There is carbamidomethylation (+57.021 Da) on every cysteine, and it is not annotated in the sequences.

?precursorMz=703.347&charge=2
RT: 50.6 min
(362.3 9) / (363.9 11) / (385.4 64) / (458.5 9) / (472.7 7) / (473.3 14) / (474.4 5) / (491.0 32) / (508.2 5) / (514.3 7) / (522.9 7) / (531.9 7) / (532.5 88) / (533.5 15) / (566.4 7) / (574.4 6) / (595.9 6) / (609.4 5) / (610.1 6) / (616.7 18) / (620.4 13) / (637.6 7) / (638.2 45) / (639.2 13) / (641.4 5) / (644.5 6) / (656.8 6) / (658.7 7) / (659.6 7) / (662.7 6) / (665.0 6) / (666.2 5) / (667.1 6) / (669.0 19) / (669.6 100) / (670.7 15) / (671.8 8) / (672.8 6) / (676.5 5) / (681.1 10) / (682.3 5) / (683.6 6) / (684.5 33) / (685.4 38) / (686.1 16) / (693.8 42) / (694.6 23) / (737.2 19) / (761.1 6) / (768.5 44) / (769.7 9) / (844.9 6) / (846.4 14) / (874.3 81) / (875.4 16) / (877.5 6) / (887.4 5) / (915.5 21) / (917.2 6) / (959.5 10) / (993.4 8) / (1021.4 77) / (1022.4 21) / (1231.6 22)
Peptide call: [-17.0265]-QYSEFVHFPIR - 99%
PTMs: cyclisation to pyroglutamate on the N-terminus | Molecular formula: C68H92N16O17 | Cleavages seen: 8 of 10 | From protein: Lipophosphoglycan biosynthetic protein, putative (Tb03.28C22.1060, Q57W94) | Location: 242-252 | Species: Trypanosoma brucei | Precursor neutral mass: 1404.679 Da | Residues whose order the peaks leave open: Q1-Y2, P9-I10
Peak identities:
(362.3 9) = b3 / (363.9 11) = unknown / (385.4 64) = y3 / (458.5 9) = y7 2+ / (472.7 7) = unknown / (473.3 14) = b4-H2O / (474.4 5) = b4-H2O 13C / (491.0 32) = b4 / (508.2 5) = unknown / (514.3 7) = unknown / (522.9 7) = y8 2+ / (531.9 7) = unknown / (532.5 88) = y4 / (533.5 15) = y4 13C / (566.4 7) = y9 2+ / (574.4 6) = unknown / (595.9 6) = unknown / (609.4 5) = unknown / (610.1 6) = unknown / (616.7 18) = unknown / (620.4 13) = b5-H2O / (637.6 7) = unknown / (638.2 45) = b5 / (639.2 13) = b5 13C / (641.4 5) = unknown / (644.5 6) = unknown / (656.8 6) = unknown / (658.7 7) = unknown / (659.6 7) = unknown / (662.7 6) = unknown / (665.0 6) = unknown / (666.2 5) = unknown / (667.1 6) = unknown / (669.0 19) = unknown / (669.6 100) = y5 / (670.7 15) = y5 13C / (671.8 8) = unknown / (672.8 6) = unknown / (676.5 5) = unknown / (681.1 10) = unknown / (682.3 5) = unknown / (683.6 6) = unknown / (684.5 33) = unknown / (685.4 38) = unknown / (686.1 16) = unknown / (693.8 42) = unknown / (694.6 23) = unknown / (737.2 19) = b6 / (761.1 6) = unknown / (768.5 44) = y6 / (769.7 9) = y6 13C / (844.9 6) = unknown / (846.4 14) = a7 / (874.3 81) = b7 / (875.4 16) = b7 13C / (877.5 6) = unknown / (887.4 5) = unknown / (915.5 21) = y7 / (917.2 6) = unknown / (959.5 10) = unknown / (993.4 8) = a8 / (1021.4 77) = b8 / (1022.4 21) = b8 13C / (1231.6 22) = b10

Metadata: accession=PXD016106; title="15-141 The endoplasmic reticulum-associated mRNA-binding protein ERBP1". The sample under study is from Trypanosoma brucei. Experimental condition: material: bloodstream-form cells, affinity-purified protein complexes; extract: tandem affinity purification eluate. The proteins were cleaved with trypsin. Instrument and fragmentation method: LTQ Orbitrap, CID. Low-resolution MS/MS; allow 0.5 m/z on fragment masses.